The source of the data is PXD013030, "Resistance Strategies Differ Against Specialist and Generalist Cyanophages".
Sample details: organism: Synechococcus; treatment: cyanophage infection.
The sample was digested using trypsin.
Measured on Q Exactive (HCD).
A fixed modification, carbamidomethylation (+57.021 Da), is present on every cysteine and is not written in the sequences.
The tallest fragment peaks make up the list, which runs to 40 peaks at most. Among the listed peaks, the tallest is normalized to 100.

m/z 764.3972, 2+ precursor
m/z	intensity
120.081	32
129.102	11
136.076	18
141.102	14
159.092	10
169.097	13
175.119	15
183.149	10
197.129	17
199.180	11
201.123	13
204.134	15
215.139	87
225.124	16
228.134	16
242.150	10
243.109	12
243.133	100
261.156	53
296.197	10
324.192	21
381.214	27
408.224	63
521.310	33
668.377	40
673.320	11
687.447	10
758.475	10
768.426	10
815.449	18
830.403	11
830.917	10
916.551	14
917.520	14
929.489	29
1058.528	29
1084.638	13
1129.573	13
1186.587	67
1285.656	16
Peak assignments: none made
Possible sequences: no confident match
Measured neutral mass: 1526.780 Da